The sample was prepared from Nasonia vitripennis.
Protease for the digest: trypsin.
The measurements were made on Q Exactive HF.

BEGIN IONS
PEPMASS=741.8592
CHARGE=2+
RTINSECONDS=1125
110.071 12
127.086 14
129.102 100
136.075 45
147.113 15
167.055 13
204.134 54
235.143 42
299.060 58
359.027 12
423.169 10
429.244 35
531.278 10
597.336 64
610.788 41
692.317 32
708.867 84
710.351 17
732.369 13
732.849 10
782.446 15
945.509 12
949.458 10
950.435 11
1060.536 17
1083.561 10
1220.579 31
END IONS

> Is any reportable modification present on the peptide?
Modified: yes (carbamidomethylation on C3).

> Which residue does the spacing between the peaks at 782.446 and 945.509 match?
Gap 163.063: tyrosine (Y), residue mass 163.063.

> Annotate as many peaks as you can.
y1-18 at 129.102 | Imm-Y at 136.075 | y1 at 147.113 | y2 at 204.134 | a2 at 235.143 | b3 at 423.169 | y4 at 429.244 | y6 at 597.336 | y11^2 at 610.788 | y12^2 at 692.317 | precursor-18^2 at 732.849 | y8 at 782.446 | y9 at 945.509 | y10 at 1060.536 | y11 at 1220.579

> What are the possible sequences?
VYC[+57.0215]DYGKPAPQGK, 99%

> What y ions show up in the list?
y1, y2, y4, y6, y8, y9, y10, y11 and y12.

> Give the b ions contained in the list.
b3.